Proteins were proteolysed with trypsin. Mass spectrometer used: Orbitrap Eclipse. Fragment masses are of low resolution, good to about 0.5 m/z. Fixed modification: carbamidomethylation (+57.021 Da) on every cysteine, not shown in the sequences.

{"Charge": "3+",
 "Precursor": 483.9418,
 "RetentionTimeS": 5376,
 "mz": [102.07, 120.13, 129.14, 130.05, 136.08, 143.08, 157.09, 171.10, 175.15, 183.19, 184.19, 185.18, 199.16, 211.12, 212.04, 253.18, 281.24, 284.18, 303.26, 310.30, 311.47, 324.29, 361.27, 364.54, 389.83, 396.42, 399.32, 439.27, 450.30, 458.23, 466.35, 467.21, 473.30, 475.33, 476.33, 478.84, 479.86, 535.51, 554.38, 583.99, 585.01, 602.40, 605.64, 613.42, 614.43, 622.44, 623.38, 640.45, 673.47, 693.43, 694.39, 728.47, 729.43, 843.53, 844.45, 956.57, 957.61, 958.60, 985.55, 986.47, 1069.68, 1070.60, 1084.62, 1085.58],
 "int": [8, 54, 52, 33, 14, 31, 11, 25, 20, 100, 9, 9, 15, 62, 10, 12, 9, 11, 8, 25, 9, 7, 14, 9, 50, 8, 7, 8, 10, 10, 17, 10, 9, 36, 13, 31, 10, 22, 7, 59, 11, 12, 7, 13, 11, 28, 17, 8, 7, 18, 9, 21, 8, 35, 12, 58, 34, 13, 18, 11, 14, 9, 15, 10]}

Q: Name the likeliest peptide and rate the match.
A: GLLPILDDYFKR, 99%

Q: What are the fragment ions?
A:
mz,ion
120.13,Imm-F
136.08,Imm-Y
171.10,b2
175.15,y1
284.18,b3
303.26,y2
389.83,y9^3
450.30,y3
478.84,y7^2
535.51,y8^2
583.99,y9^2
613.42,y4
640.45,y10^2
728.47,y5
729.43,y5+i
843.53,y6
844.45,y6+i
956.57,y7
957.61,y7+i
1069.68,y8
1070.60,y8+i

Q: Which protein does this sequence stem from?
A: MutS domain protein (MSH1, S8FZK4), residues 1022 to 1033.

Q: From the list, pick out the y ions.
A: y1, y2, y3, y4, y5, y6, y7, y8, y9 and y10.